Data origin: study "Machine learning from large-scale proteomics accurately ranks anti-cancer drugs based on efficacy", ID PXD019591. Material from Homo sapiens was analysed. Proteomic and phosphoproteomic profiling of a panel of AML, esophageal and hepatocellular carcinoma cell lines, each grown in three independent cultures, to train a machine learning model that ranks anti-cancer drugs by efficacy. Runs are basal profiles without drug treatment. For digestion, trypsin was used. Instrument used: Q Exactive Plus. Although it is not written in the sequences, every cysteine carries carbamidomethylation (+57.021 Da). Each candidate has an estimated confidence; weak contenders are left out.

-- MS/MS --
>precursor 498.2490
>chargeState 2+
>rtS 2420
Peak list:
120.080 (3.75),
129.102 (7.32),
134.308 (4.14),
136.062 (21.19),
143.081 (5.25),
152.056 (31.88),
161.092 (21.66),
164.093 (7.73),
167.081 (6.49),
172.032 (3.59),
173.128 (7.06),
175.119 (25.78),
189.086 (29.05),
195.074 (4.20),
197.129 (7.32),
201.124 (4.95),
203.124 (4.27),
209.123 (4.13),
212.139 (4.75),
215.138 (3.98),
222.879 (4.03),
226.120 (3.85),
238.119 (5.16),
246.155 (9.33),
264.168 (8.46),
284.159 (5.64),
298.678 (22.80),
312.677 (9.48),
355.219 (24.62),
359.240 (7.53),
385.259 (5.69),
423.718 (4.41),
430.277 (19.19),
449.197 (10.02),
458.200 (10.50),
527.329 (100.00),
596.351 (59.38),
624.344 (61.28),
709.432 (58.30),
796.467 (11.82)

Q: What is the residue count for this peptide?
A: A total of 9 residues.

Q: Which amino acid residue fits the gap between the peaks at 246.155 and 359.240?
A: A difference of 113.085 is observed; it matches leucine or isoleucine (L/I), residue mass 113.084.

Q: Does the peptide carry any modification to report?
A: Yes, it has phosphorylation on S4.

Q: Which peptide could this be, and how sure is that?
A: TSIS(ph)PALAR
Conf.: 99%
Not ruled out: none in contention

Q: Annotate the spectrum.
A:
161.092 a2
173.128 int(SI-CO)
175.119 y1
189.086 b2
201.124 int(SI)
246.155 y2
264.168 y5++
284.159 b3-H2O
298.678 y6-H3PO4++
355.219 y7-H3PO4++
359.240 y3
430.277 y4
527.329 y5
596.351 y6-H3PO4
709.432 y7-H3PO4
796.467 y8-H3PO4

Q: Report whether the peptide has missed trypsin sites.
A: Count: 0.